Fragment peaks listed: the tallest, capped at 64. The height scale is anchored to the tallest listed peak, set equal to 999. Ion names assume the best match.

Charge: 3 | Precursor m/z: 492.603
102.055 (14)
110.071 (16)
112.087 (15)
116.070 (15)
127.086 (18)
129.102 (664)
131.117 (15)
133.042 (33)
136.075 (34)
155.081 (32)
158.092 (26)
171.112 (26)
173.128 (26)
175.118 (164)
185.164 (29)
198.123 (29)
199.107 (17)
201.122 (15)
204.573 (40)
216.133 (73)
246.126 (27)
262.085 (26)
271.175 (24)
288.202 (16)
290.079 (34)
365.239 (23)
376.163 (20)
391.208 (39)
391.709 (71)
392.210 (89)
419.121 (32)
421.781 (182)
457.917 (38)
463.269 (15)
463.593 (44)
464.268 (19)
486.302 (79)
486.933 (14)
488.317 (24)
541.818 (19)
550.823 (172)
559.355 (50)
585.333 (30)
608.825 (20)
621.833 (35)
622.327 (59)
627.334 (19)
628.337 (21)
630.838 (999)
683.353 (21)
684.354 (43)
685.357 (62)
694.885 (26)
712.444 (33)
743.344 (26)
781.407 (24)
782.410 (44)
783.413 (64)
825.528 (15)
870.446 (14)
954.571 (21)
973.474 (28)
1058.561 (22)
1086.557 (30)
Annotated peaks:
ion	m/z
imm(E)	102.06
imm(R-NH3)	112.09
imm(C(cam))	133.04
y1-NH3	158.09
internal TV-CO	173.13
y1	175.12
b2-H2O	198.12
b2-NH3	199.11
internal TV	201.12
b2	216.13
internal C[Carbamidomethyl]E-CO	262.09
y2-NH3	271.18
y2	288.20
internal C[Carbamidomethyl]E	290.08
y6^2+	365.24
b3	376.16
internal C[Carbamidomethyl]EE	419.12
y7^2+	421.78
y11^3+	463.59
y8^2+	486.30
prec-NH3^3+	486.93
y4	488.32
y9-H2O^2+	541.82
y9^2+	550.82
y5	559.36
y10-H2O^2+	621.83
y10-NH3^2+	622.33
y10^2+	630.84
y11^2+	694.89
y6-NH3	712.44
y7-NH3	825.53
y8-NH3	954.57
Interpretation: SKC[Carbamidomethyl]EEIK[Acetyl]ATVIR [very low]
Neutral mass: 1474.787 Da

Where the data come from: Sample: Mus musculus. Recorded for this sample: genotype: wild type; treatment: anti-MCCA antibody pull-down. Protease for the digest: trypsin. The instrument was Q Exactive, and the fragmentation method was HCD.